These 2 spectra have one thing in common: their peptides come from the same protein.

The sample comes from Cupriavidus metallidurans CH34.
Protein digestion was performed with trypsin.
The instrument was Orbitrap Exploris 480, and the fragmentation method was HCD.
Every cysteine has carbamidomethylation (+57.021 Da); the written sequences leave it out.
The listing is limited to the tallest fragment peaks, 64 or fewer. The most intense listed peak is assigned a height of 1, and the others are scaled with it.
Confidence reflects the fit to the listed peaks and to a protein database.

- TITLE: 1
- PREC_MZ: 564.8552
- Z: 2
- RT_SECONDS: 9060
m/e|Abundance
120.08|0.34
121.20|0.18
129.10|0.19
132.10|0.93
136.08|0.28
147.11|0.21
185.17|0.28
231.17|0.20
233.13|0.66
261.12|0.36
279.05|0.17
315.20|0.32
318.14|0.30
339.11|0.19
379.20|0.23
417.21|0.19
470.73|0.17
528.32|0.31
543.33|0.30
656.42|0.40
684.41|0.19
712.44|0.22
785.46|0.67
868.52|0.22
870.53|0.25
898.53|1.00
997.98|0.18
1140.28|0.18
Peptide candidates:
- KGPFLIELVI [99%]
Peak labels: 898.53 b8, 132.10 y1, 785.46 b7, 656.42 b6, 120.08 F immonium, 543.33 b5, 231.17 y2

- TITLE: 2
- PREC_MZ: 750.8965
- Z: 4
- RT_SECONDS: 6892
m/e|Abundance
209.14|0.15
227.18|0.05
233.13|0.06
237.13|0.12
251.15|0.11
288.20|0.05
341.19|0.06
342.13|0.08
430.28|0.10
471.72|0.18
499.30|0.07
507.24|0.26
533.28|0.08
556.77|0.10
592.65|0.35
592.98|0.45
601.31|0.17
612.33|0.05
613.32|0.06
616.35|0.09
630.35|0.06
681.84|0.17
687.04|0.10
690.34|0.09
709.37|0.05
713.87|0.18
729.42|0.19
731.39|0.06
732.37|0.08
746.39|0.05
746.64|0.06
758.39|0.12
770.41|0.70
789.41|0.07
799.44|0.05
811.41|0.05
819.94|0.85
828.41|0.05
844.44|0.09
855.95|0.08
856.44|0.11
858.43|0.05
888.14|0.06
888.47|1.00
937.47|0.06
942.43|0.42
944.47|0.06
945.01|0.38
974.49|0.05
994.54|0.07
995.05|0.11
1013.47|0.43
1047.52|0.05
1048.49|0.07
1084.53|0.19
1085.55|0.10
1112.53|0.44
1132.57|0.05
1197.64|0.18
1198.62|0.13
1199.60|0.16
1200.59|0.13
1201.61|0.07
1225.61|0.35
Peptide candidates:
- SPRPYPEDAVIHVLARPEEDLGEALAR [99%]
Peak labels: 888.47 y16^2+, 819.94 y15^2+, 770.41 y14^2+, 592.98 y16^3+ isotope, 1112.53 b10, 1013.47 b9, 942.43 b8, 945.01 y17^2+, 592.65 y16^3+, 1225.61 b11, 507.24 b9^2+, 729.42 y7, 1084.53 y10-H2O, 713.87 y13^2+, 471.72 b8^2+, 681.84 b12^2+, 601.31 b5, 1199.60 y11, 209.14 internal HV-CO, 237.13 internal HV, 251.15 internal IH, 556.77 b10^2+, 430.28 y4, 687.04 y19^3+, 616.35 y6, 844.44 y8, 342.13 internal PED, 994.54 y18^2+, 341.19 b3, 746.64 prec-NH3^4+, 630.35 y17^3+, 613.32 b11^2+, 746.39 prec-H2O^4+

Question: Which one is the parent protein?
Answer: Thiamine pyrophosphate(TPP)-requiring enzyme (Rmet_3896, Q1LGG2).

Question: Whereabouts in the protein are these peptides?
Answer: SPRPYPEDAVIHVLARPEEDLGEALAR (284-310), KGPFLIELVI (504-513).

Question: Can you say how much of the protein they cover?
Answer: The peptides include 37 of the 513 residues of the protein (7%).